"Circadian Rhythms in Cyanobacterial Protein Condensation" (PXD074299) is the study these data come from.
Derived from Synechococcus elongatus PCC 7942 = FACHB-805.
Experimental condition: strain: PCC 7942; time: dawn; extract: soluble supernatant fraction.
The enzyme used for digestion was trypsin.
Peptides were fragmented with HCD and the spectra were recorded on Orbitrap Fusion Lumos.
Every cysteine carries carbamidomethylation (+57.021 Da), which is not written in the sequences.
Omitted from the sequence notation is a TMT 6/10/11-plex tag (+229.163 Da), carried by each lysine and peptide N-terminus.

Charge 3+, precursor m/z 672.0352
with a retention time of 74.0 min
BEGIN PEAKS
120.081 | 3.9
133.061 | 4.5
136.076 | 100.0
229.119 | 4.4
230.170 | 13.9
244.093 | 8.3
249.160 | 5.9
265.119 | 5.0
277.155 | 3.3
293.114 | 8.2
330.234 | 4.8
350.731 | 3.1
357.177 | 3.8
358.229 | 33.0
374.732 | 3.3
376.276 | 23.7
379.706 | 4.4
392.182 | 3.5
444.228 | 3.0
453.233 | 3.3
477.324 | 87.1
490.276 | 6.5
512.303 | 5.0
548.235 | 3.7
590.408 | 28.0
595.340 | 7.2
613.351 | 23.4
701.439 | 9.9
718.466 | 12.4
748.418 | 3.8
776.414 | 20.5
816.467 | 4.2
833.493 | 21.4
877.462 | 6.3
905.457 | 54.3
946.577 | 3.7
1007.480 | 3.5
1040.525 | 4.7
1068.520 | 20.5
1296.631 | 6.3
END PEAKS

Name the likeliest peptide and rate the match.
QPGTYEYLDQITK (confidence 99%)

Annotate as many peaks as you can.
y1 376.28, y2 477.32, y3 590.41, y4 718.47, y5 833.49, y6 946.58, b1 358.23, b3 512.30, b4 613.35, b5 776.41, b6 905.46, b7 1068.52, b9 1296.63, y4-17 701.44, y4-18^2 350.73, y5-17 816.47, b4-18 595.34, a1 330.23, a5 748.42, a6 877.46, a7 1040.53, int(LD) 229.12, int(DQ) 244.09, int(YL-28) 249.16, int(TY) 265.12, int(YL) 277.16, int(YE) 293.11, int(LDQ) 357.18, int(YLD) 392.18, int(PGTYE) 548.24, immonium Y 136.08, intact tag 230.17

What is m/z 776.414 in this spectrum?
The peak at m/z 776.414 is b5: the first 5 residues (QPGTY), charge 1+.

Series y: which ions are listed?
y1, y2, y3, y4, y5 and y6.

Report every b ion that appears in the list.
b1, b3, b4, b5, b6, b7 and b9.